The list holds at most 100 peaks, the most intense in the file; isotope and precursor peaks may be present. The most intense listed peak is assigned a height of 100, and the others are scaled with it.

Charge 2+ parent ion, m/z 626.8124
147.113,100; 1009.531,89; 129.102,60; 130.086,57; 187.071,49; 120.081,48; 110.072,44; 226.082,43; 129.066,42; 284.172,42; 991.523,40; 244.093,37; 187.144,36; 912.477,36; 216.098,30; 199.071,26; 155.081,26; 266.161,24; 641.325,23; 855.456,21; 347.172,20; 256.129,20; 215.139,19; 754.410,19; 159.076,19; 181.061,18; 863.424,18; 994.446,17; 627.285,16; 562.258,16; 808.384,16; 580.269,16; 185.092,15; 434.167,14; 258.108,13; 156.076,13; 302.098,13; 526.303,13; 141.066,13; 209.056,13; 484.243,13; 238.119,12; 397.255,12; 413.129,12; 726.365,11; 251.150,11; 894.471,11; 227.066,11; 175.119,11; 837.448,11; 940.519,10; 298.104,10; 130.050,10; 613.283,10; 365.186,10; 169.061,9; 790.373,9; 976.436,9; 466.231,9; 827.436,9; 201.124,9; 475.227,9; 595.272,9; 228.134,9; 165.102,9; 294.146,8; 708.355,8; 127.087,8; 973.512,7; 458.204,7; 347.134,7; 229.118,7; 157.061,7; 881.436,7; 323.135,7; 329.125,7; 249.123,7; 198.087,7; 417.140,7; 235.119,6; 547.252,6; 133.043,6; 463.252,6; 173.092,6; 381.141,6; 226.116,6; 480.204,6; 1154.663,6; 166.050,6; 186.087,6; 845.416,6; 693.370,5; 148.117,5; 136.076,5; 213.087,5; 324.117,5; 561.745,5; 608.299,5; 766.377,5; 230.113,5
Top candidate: ENPGTLDEIHK, secure, 99%
Formula: C53H85N15O20
Mass error: +0.6 ppm
Identified fragments:
| m/z | ion |
|---|---|
| 147.11 | y1 |
| 284.17 | y2 |
| 397.26 | y3 |
| 526.30 | y4 |
| 641.33 | y5 |
| 754.41 | y6 |
| 855.46 | y7 |
| 912.48 | y8 |
| 1009.53 | y9 |
| 244.09 | b2 |
| 129.10 | y1-H2O |
| 130.09 | y1-NH3 |
| 266.16 | y2-H2O |
| 837.45 | y7-H2O |
| 894.47 | y8-H2O |
| 991.52 | y9-H2O |
| 226.08 | b2-H2O |
| 227.07 | b2-NH3 |
| 323.14 | b3-H2O |
| 324.12 | b3-NH3 |
| 381.14 | b4-NH3 |
| 595.27 | b6-NH3 |
| 216.10 | a2 |
| 127.09 | int. PG-CO |
| 141.07 | int. GT-H2O |
| 155.08 | int. PG |
| 159.08 | int. GT |
| 187.14 | int. TL-CO |
| 201.12 | int. LD-CO |
| 215.14 | int. TL |
| 229.12 | int. LD |
| 238.12 | int. PGT-H2O |
| 251.15 | int. IH |
| 256.13 | int. PGT |
| 484.24 | int. PGTLD |
| 613.28 | int. PGTLDE |
| 110.07 | imm. H |
| 148.12 | y1 13C |

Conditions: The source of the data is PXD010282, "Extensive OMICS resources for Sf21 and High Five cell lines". The study covers Spodoptera frugiperda and Trichoplusia ni. Conditions of this sample: strain: Sf21; material: cells; extract: tryptic peptides, high pH reversed-phase prefractionated; method: MaxQuant Andromeda peak list, HCD FTMS. Proteins were proteolysed with trypsin. Charge deconvolution was applied to those fragments whose charge was readable.